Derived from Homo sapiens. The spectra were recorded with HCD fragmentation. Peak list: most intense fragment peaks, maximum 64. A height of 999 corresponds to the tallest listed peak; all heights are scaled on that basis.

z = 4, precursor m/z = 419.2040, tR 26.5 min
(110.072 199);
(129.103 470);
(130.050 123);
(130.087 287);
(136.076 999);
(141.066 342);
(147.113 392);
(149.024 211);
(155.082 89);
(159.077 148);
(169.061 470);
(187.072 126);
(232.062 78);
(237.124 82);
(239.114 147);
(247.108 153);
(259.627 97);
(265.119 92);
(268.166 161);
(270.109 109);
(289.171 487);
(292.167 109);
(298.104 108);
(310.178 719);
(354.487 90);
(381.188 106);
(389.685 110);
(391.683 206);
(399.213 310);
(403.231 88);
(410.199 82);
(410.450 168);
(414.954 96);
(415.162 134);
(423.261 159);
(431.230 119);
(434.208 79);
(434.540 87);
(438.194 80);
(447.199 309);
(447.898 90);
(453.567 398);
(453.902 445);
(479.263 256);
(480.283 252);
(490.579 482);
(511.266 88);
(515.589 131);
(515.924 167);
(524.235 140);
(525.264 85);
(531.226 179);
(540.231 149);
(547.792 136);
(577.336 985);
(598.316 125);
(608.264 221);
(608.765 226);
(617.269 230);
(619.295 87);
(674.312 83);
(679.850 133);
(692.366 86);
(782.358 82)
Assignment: EGEYTHHKDPGIYK
Confidence in the match: 99%
Error: +1.4 ppm
Share of listed intensity explained: 70%
Order not fixed by the main ion series: H7-K8
Matched peaks: 110.07 -> H immonium; 129.10 -> y1-H2O; 130.09 -> y1-NH3; 136.08 -> Y immonium; 147.11 -> y1; 155.08 -> PG internal; 159.08 -> a2; 169.06 -> b2-H2O; 187.07 -> b2; 237.12 -> YT-CO internal; 239.11 -> TH internal; 247.11 -> YT-H2O internal; 265.12 -> YT internal; 268.17 -> PGI internal; 270.11 -> DPG internal; 289.17 -> y5(2+); 292.17 -> y2-H2O; 298.10 -> b3-H2O; 310.18 -> y2; 381.19 -> HKD internal; 399.21 -> y10(3+); 423.26 -> y3; 431.23 -> PGIY internal; 453.57 -> y11(3+); 453.90 -> y11(3+)+i; 479.26 -> y8(2+); 480.28 -> y4; 515.59 -> y13(3+); 515.92 -> y13(3+)+i; 540.23 -> b9-H2O(2+); 547.79 -> y9(2+); 577.34 -> y5; 598.32 -> y10(2+); 617.27 -> b11-H2O(2+); 679.85 -> y11(2+); 692.37 -> y6